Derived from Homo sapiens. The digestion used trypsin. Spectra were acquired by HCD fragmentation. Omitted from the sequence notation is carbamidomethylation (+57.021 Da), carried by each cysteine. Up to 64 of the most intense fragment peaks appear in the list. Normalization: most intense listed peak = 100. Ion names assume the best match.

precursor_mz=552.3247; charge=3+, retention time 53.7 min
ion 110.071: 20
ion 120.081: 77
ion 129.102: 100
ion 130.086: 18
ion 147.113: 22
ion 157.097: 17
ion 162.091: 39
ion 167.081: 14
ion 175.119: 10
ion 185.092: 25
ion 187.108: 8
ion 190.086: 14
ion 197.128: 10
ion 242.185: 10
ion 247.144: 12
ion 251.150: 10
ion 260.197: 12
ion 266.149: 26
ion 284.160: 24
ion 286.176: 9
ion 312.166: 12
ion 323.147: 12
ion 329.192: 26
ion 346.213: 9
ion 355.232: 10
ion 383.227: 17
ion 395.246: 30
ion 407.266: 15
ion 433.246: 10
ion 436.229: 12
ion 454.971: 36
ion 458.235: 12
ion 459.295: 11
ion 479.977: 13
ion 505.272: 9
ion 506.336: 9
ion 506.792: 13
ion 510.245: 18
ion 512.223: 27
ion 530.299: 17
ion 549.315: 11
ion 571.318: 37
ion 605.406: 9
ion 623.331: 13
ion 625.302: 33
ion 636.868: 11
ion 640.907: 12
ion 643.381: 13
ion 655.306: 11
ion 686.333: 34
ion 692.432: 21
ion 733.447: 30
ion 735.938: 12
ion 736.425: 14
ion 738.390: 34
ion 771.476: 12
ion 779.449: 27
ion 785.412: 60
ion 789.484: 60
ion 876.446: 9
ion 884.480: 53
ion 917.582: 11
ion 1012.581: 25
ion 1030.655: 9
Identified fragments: {"147.113": "y1 +K", "260.197": "y2 +L", "407.266": "y3 +F", "506.336": "y4 +V", "605.406": "y5 +V", "692.432": "y6 +S", "789.484": "y7 +P", "395.246": "y7²⁺", "917.582": "y8 +K", "459.295": "y8²⁺", "1030.655": "y9 +I", "640.907": "y11²⁺ +HL", "733.447": "y13²⁺ +GQ", "190.086": "b1 +[Acetyl]-F", "512.223": "b4 +GQH", "625.302": "b5 +L", "738.390": "b6 +I", "129.102": "y1-H2O", "130.086": "y1-NH3", "242.185": "y2-H2O", "771.476": "y7-H2O", "162.091": "a1", "266.149": "int(PSV-H2O)", "284.160": "int(PSV)", "286.176": "int(SVV)", "323.147": "int(GQH)", "346.213": "int(VVF)", "383.227": "int(PSVV)", "433.246": "int(SVVF)", "436.229": "int(GQHL)", "530.299": "int(PSVVF)", "643.381": "int(PSVVFL)", "110.071": "imm(H)", "120.081": "imm(F)"}
Ranking:
  [Acetyl]-FGQHLIKPSVVFLK: 99%
Chemical formula: C81H127N19O18
Monoisotopic mass: 1653.9606 Da
Backbone bonds with an ion: 12 of 13
Protein match: Bis(5'-adenosyl)-triphosphatase (FHIT, P49789)
Organism: Homo sapiens